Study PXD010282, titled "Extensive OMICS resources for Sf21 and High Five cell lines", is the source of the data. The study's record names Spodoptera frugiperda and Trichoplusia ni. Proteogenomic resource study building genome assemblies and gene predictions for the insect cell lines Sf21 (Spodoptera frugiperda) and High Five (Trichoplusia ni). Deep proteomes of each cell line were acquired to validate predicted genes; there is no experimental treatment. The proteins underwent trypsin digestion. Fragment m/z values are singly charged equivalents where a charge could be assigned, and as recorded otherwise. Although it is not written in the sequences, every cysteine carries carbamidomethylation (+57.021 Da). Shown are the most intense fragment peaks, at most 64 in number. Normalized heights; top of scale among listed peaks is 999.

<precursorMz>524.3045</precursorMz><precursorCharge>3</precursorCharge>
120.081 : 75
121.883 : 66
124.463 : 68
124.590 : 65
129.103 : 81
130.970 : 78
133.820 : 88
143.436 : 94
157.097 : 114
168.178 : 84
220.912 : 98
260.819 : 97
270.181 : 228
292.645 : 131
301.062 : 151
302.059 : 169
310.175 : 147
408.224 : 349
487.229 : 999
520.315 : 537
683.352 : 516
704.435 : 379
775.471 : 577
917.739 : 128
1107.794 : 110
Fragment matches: 310.175 = y2 +YK, 520.315 = y4 +PL, 704.435 = y6 +LA, 775.471 = y7 +A, 487.229 = b4, 292.645 = b5^2 +P, 683.352 = b6 +V, 129.103 = y1-H2O
Matches:
1) HYSVPVLALAPLYK 0.99
Modifications: none; Calculated monoisotopic mass: 1569.8919 Da; Precursor mass error: -0.1 ppm; Share of listed intensity explained: 62%; Cleavages seen: 7 of 13; Protein match: Translation initiation factor eIF2B subunit beta (LOC113492244, A0A7E5VAX0)